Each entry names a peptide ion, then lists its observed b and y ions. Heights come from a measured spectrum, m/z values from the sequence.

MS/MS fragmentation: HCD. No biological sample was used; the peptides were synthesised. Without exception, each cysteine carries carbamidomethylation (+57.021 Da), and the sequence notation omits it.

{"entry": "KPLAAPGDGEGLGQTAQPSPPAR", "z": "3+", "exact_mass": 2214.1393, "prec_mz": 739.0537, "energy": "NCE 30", "data": [[175.119,3,"y1"],[220.634,6,"y4^2+"],[226.155,2,"b2"],[246.156,1,"y2"],[264.150,1,"y5^2+"],[312.677,13,"y6^2+"],[339.239,2,"b3"],[343.209,4,"y3"],[376.706,1,"y7^2+"],[404.222,1,"b9^2+"],[410.276,5,"b4"],[440.262,21,"y4"],[468.743,1,"b10^2+"],[481.313,18,"b5"],[497.254,5,"b11^2+"],[527.294,8,"y5"],[553.796,5,"b12^2+"],[555.289,1,"y11^2+"],[582.306,2,"b13^2+"],[611.831,1,"y12^2+"],[624.346,100,"y6"],[635.388,1,"b7"],[646.336,3,"b14^2+"],[696.859,7,"b15^2+"],[732.378,5,"b16^2+"],[733.373,4,"y15^2+"],[750.414,5,"b8"],[752.405,21,"y7"],[796.407,2,"b17^2+"],[807.436,3,"b9"],[823.442,18,"y8"],[867.924,2,"y18^2+"],[924.490,12,"y9"],[936.479,6,"b10"],[993.500,12,"b11"],[995.503,1,"y21^2+"],[1052.548,3,"y10"],[1106.584,10,"b12"],[1109.570,8,"y11"],[1163.605,6,"b13"],[1279.675,1,"y13"],[1291.664,5,"b14"],[1392.712,1,"b15"],[1463.749,3,"b16"],[1465.739,1,"y15"],[1591.807,3,"b17"]]}

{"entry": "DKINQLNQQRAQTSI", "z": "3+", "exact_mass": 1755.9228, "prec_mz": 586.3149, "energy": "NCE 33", "data": [[132.102,100,"y1"],[219.134,96,"y2"],[244.129,44,"b2"],[300.161,16,"b5^2+"],[320.182,12,"y3"],[356.703,3,"b6^2+"],[357.213,37,"b3"],[413.725,5,"b7^2+"],[448.240,2,"y4"],[471.256,15,"b4"],[477.754,7,"b8^2+"],[541.783,2,"b9^2+"],[599.315,53,"b5"],[619.834,22,"b10^2+"],[655.352,30,"b11^2+"],[675.378,15,"y6"],[712.399,22,"b6"],[719.381,57,"b12^2+"],[769.905,33,"b13^2+"],[803.437,17,"y7"],[813.421,22,"b14^2+"],[826.442,8,"b7"],[931.496,12,"y8"],[954.500,5,"b8"],[1045.538,13,"y9"],[1082.559,6,"b9"]]}

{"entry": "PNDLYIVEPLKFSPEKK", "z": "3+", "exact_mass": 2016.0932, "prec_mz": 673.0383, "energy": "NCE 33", "data": [[147.113,80,"y1"],[212.103,48,"b2"],[275.208,43,"y2"],[327.130,100,"b3"],[432.253,9,"y7^2+"],[440.214,29,"b4"],[501.303,42,"y4"],[537.321,81,"y9^2+"],[588.335,28,"y5"],[603.277,51,"b5"],[641.856,13,"b11^2+"],[651.377,41,"y11^2+"],[707.919,41,"y12^2+"],[716.361,43,"b6"],[735.404,50,"y6"],[789.451,86,"y13^2+"],[815.430,11,"b7"],[863.499,37,"y7"],[903.506,42,"y15^2+"],[960.527,35,"y16^2+"],[1073.635,91,"y9"],[1202.678,32,"y10"],[1301.746,30,"y11"]]}

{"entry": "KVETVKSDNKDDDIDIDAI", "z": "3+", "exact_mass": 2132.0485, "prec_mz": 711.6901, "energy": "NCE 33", "data": [[132.102,100,"y1"],[203.139,59,"y2"],[228.171,17,"b2"],[357.213,16,"b3"],[444.245,19,"b8^2+"],[458.261,20,"b4"],[557.329,34,"b5"],[680.341,26,"b12^2+"],[685.424,20,"b6"],[737.855,46,"b13^2+"],[794.397,29,"b14^2+"],[851.910,84,"b15^2+"],[887.483,16,"b8"],[908.452,14,"b16^2+"],[965.966,36,"b17^2+"],[1001.484,19,"b18^2+"]]}

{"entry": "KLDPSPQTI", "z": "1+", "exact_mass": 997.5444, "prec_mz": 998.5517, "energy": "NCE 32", "data": [[357.213,23,"b3"],[361.208,5,"y3"],[458.261,100,"y4"],[541.298,41,"b5"],[545.293,11,"y5"],[642.346,73,"y6"],[757.373,12,"y7"],[766.409,12,"b7"],[867.457,11,"b8"]]}

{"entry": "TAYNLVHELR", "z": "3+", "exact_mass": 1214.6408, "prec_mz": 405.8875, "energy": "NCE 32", "data": [[173.092,33,"b2"],[175.119,32,"y1"],[277.656,35,"y4^2+"],[288.203,43,"y2"],[327.190,14,"y5^2+"],[336.155,1,"b3"],[383.732,11,"y6^2+"],[417.246,25,"y3"],[440.754,14,"y7^2+"],[450.198,1,"b4"],[522.285,11,"y8^2+"],[554.305,100,"y4"],[557.804,3,"y9^2+"],[563.282,1,"b5"],[653.373,64,"y5"],[766.457,30,"y6"],[880.500,23,"y7"]]}

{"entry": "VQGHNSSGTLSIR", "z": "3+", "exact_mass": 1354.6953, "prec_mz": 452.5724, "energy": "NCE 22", "data": [[175.119,4,"y1"],[188.121,1,"y3^2+"],[211.611,1,"b4^2+"],[228.134,20,"b2"],[244.663,10,"y4^2+"],[268.632,7,"b5^2+"],[285.156,1,"b3"],[288.203,5,"y2"],[295.187,7,"y5^2+"],[312.148,11,"b6^2+"],[323.698,2,"y6^2+"],[355.664,8,"b7^2+"],[375.235,57,"y3"],[384.175,3,"b8^2+"],[410.730,1,"y8^2+"],[422.215,5,"b4"],[434.699,12,"b9^2+"],[488.319,47,"y4"],[491.241,4,"b10^2+"],[534.757,1,"b11^2+"],[536.281,10,"y10^2+"],[564.791,100,"y11^2+"],[589.367,14,"y5"],[623.290,3,"b6"],[628.821,68,"y12^2+"],[646.388,36,"y6"],[710.322,5,"b7"],[733.420,15,"y7"],[767.343,8,"b8"],[820.452,6,"y8"],[868.391,10,"b9"],[934.495,6,"y9"]]}

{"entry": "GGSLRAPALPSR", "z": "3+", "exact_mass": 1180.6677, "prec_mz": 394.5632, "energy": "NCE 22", "data": [[115.050,3,"b2"],[175.119,4,"y1"],[180.106,25,"y3^2+"],[202.082,1,"b3"],[236.137,1,"b5^2+"],[236.648,4,"y4^2+"],[262.151,4,"y2"],[271.656,1,"b6^2+"],[315.166,1,"b4"],[320.182,4,"b7^2+"],[320.692,4,"y6^2+"],[355.701,9,"b8^2+"],[359.204,100,"y3"],[412.243,8,"b9^2+"],[434.262,5,"y8^2+"],[460.769,1,"b10^2+"],[471.267,2,"b5"],[472.288,9,"y4"],[490.804,9,"y9^2+"],[534.320,23,"y10^2+"],[542.305,5,"b6"],[543.325,6,"y5"],[562.830,1,"y11^2+"],[639.357,1,"b7"],[640.378,2,"y6"],[710.394,35,"b8"],[823.478,6,"b9"]]}

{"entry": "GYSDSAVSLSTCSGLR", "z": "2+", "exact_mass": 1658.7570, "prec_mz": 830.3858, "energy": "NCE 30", "data": [[175.119,15,"y1"],[221.092,6,"b2"],[432.257,4,"y4"],[447.229,4,"y8^2+"],[581.220,12,"b6"],[592.287,4,"y5"],[693.335,13,"y6"],[780.367,46,"y7"],[893.451,26,"y8"],[980.483,100,"y9"],[1079.551,32,"y10"],[1150.589,10,"y11"],[1237.620,12,"y12"]]}

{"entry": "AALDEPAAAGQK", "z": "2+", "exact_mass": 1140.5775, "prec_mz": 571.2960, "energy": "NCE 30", "data": [[143.081,18,"b2"],[147.113,24,"y1"],[256.166,9,"b3"],[275.171,4,"y2"],[321.682,6,"y7^2+"],[332.193,12,"y3"],[371.193,13,"b4"],[403.230,11,"y4"],[474.267,7,"y5"],[500.259,13,"y10^2+"],[535.777,11,"y11^2+"],[545.304,5,"y6"],[642.357,100,"y7"],[771.400,28,"y8"],[886.427,60,"y9"],[999.511,13,"y10"]]}

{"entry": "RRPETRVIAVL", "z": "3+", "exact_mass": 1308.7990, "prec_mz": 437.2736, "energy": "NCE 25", "data": [[132.102,72,"y1"],[157.108,3,"b2^2+"],[231.170,15,"y2"],[270.156,10,"b4^2+"],[398.730,7,"b6^2+"],[540.325,56,"b9^2+"],[589.859,100,"b10^2+"],[771.509,5,"y7"]]}